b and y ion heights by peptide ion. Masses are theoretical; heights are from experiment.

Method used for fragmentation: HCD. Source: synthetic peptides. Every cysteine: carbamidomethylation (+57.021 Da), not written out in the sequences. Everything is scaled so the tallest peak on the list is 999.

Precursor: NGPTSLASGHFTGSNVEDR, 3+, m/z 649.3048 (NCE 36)
{172.07, 105} <b2> / {175.12, 539} <y1> / {269.12, 86} <b3> / {290.15, 318} <y2> / {518.26, 95} <y4>
{581.27, 224} <y10^2+> / {609.78, 96} <y11^2+> / {653.29, 121} <y12^2+> / {688.81, 271} <y13^2+> / {719.33, 130} <y6>
{745.36, 161} <y14^2+> / {776.35, 487} <y7> / {788.87, 296} <y15^2+> / {839.40, 92} <y16^2+> / {877.40, 899} <y8>
{1024.47, 999} <y9> / {1161.53, 149} <y10> / {1218.55, 138} <y11> / {1305.58, 177} <y12> / {1376.62, 134} <y13>

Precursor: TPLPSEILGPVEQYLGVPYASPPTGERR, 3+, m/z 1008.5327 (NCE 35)
{175.12, 109} <y1> / {199.11, 492} <b2> / {312.19, 324} <b3> / {331.22, 113} <y2> / {406.72, 54} <y7^2+>
{409.24, 26} <b4> / {450.24, 21} <y8^2+> / {460.26, 11} <y3> / {485.76, 13} <y9^2+> / {496.28, 30} <b5>
{517.28, 11} <y4> / {615.81, 172} <y11^2+> / {625.32, 64} <b6> / {665.35, 14} <y12^2+> / {693.86, 41} <y13^2+>
{715.38, 18} <y6> / {738.40, 47} <b7> / {750.40, 41} <y14^2+> / {812.44, 66} <y7> / {831.93, 30} <y15^2+>
{851.49, 23} <b8> / {895.96, 111} <y16^2+> / {899.47, 37} <y8> / {908.51, 17} <b9> / {960.48, 51} <y17^2+>
{970.51, 13} <y9> / {1010.02, 13} <y18^2+> / {1058.54, 307} <y19^2+> / {1087.06, 679} <y20^2+> / {1104.63, 14} <b11>
{1143.60, 455} <y21^2+> / {1200.14, 226} <y22^2+> / {1230.62, 105} <y11> / {1233.67, 13} <b12> / {1264.66, 94} <y23^2+>
{1308.18, 203} <y24^2+> / {1329.69, 13} <y12> / {1356.70, 999} <y25^2+> / {1361.73, 13} <b13> / {1386.71, 27} <y13>
{1413.25, 136} <y26^2+>

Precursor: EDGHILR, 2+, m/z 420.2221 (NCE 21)
{175.12, 269} <y1> / {245.08, 305} <b2> / {269.68, 602} <y4^2+> / {288.20, 413} <y2> / {298.19, 999} <y5^2+>
{355.70, 373} <y6^2+> / {401.29, 469} <y3> / {439.16, 298} <b4> / {538.35, 361} <y4> / {595.37, 749} <y5>

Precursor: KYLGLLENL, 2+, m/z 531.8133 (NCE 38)
{132.10, 540} <y1> / {246.14, 342} <y2> / {292.17, 112} <b2> / {405.25, 306} <b3> / {462.27, 184} <b4>
{575.36, 999} <b5> / {688.44, 493} <b6> / {771.46, 25} <y7> / {817.48, 241} <b7> / {931.52, 92} <b8>

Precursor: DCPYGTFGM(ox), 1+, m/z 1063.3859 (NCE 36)
{166.05, 477} <y1> / {223.07, 999} <y2> / {276.06, 706} <b2> / {370.14, 582} <y3> / {373.12, 147} <b3>
{471.19, 158} <y4> / {528.21, 149} <y5> / {536.18, 92} <b4> / {593.20, 103} <b5> / {691.28, 97} <y6>
{694.25, 78} <b6> / {788.33, 488} <y7> / {841.32, 23} <b7>

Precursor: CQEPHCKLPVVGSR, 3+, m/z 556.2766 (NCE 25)
{175.12, 113} <y1> / {289.10, 110} <b2> / {307.68, 424} <y6^2+> / {319.17, 58} <y3> / {364.23, 49} <y7^2+>
{418.14, 85} <b3> / {418.24, 212} <y4> / {470.69, 203} <b7^2+> / {508.29, 67} <y9^2+> / {517.31, 83} <y5>
{527.23, 621} <b8^2+> / {575.76, 72} <b9^2+> / {576.82, 137} <y10^2+> / {614.36, 999} <y6> / {625.29, 96} <b10^2+>
{625.35, 403} <y11^2+> / {674.83, 63} <b11^2+> / {689.87, 158} <y12^2+> / {727.45, 112} <y7> / {753.90, 35} <y13^2+>
{855.54, 34} <y8> / {1053.46, 103} <b8>

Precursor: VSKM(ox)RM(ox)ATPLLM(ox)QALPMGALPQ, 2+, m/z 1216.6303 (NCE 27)
{147.08, 99} <y1> / {244.13, 999} <y2> / {357.21, 161} <y3> / {713.37, 715} <y7> / {803.91, 111} <b14^2+>
{826.45, 100} <y8> / {836.41, 51} <b7> / {860.45, 235} <b15^2+> / {908.98, 46} <b16^2+> / {937.46, 183} <b8>
{974.50, 61} <b17^2+> / {1038.53, 349} <b19^2+> / {1095.07, 747} <b20^2+> / {1143.60, 57} <b21^2+> / {1260.68, 82} <b11>
{1407.72, 57} <b12> / {1606.81, 48} <b14> / {1719.90, 361} <b15>